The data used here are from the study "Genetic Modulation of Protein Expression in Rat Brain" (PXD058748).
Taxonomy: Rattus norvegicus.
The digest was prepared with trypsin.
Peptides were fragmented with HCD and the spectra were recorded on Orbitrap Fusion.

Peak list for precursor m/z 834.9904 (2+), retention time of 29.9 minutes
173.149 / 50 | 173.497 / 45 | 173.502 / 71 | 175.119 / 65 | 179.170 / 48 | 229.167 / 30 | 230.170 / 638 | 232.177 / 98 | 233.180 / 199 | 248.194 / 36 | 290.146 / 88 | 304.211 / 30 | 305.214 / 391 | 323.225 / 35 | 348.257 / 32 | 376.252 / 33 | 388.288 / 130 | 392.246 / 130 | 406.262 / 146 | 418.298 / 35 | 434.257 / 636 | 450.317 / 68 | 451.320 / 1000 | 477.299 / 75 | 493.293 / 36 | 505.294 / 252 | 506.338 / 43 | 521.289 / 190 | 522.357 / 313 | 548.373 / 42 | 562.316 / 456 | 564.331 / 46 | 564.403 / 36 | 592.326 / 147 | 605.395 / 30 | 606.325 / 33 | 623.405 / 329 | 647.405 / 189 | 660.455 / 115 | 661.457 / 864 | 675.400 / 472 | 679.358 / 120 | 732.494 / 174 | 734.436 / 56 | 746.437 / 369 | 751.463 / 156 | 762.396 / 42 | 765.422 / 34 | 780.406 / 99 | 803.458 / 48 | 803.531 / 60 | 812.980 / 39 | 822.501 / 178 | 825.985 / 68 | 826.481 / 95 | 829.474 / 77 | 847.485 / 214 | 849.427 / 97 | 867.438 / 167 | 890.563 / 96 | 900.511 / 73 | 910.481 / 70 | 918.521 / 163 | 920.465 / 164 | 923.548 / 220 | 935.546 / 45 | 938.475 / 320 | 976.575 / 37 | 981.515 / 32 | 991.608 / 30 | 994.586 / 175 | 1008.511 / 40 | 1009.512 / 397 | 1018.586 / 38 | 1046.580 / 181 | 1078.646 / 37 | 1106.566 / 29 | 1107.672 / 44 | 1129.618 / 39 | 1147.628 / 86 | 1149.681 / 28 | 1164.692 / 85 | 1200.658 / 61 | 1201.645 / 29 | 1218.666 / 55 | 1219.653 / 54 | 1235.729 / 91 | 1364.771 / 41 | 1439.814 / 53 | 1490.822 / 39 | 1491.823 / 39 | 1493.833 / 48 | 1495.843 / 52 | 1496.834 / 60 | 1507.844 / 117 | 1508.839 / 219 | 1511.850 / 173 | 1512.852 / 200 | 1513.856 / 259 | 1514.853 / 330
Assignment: [+304.2071]-EAGIATAQTAK[+304.2071]
Match confidence: very high, 99%
Alternatives: none
Mods: a TMTpro tag on the N-terminus and a TMTpro tag on K11 | Calculated monoisotopic mass: 1667.9703 Da | Protein's organism: Rattus norvegicus
Annotation: 305.214 (tag ion), 406.262 (a1), 434.257 (b1), 451.320 (y1), 477.299 (a2), 505.294 (b2), 522.357 (y2), 562.316 (b3), 605.395 (y3-H2O), 623.405 (y3), 647.405 (a4), 675.400 (b4), 734.436 (y4-NH3), 746.437 (b5), 751.463 (y4), 822.501 (y5), 825.985 (precursor-H2O^2), 826.481 (precursor-NH3^2), 829.474 (b6-H2O), 847.485 (b6), 900.511 (b7-H2O), 918.521 (b7), 923.548 (y6), 976.575 (y7-H2O), 994.586 (y7), 1018.586 (a8), 1046.580 (b8), 1107.672 (y8), 1129.618 (b9-H2O), 1147.628 (b9), 1164.692 (y9), 1200.658 (b10-H2O), 1201.645 (b10-NH3), 1218.666 (b10), 1235.729 (y10)